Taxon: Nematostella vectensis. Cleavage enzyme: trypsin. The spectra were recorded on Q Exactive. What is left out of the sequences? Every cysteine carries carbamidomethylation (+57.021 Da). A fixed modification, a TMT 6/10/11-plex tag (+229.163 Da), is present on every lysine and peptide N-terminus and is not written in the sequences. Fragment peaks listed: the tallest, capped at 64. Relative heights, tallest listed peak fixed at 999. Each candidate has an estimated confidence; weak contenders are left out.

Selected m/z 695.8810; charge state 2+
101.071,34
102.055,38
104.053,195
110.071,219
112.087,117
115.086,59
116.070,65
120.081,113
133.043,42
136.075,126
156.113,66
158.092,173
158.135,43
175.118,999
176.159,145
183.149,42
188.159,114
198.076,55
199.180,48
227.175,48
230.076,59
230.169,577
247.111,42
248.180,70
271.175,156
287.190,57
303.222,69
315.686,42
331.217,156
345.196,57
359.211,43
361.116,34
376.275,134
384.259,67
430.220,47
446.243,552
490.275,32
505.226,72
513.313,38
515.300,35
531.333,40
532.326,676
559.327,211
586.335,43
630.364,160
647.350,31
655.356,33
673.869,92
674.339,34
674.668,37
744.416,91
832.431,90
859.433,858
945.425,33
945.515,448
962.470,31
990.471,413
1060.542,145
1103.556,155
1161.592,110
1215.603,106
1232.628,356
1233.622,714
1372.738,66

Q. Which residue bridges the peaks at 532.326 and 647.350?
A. The gap is 115.024, which matches aspartate (D), residue mass 115.027.

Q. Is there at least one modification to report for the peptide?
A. None.

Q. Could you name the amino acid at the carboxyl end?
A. Arginine (R).

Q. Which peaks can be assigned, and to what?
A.
175.118: y1 +R
532.326: y4 +MLL
647.350: y5 +D
832.431: y7 +AN
945.515: y8 +L
1060.542: y9 +D
331.217: b1 +T
446.243: b2 +D
559.327: b3 +L
630.364: b4 +A
859.433: b6 +ND
990.471: b7 +M
1103.556: b8 +L
158.092: y1-17
271.175: y2-17
384.259: y3-17
515.300: y4-17
303.222: a1
531.333: a3
199.180: int(LL-28)
227.175: int(LL)
230.076: int(ND)
361.116: int(NDM)
104.053: immonium M
112.087: immonium R-17
230.169: tag ion

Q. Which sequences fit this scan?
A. TDLANDMLLR
Assignment confidence: 0.99

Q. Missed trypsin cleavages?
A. No site was missed.